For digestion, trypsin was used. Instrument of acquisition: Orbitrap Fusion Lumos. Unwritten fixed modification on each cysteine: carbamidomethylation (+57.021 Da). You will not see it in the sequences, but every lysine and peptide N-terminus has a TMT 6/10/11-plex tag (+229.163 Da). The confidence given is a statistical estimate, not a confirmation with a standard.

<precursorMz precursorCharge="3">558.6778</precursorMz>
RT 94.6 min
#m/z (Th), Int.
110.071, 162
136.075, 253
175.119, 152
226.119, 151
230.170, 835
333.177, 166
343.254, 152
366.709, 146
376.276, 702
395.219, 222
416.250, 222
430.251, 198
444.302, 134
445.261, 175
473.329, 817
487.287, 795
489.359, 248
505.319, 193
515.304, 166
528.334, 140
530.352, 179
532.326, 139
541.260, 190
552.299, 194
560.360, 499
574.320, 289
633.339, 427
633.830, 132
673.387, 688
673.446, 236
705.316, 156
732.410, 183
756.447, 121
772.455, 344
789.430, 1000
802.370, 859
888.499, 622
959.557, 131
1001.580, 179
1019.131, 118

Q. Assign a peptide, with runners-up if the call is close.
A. SGSTAVGVLISPK [99%]

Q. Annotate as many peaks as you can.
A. y1 (376.28), y2 (473.33), y3 (560.36), y4 (673.45), b5 (633.34), b6 (732.41), b7 (789.43), b8 (888.50), b9 (1001.58), tag ion (230.17)

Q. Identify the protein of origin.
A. protein-serine/threonine phosphatase (PPM1B, A0ABI7XXW5), residues 130 to 142.

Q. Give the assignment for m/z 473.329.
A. Identity of m/z 473.329: y2 - the last 2 residues (PK), charge 1+.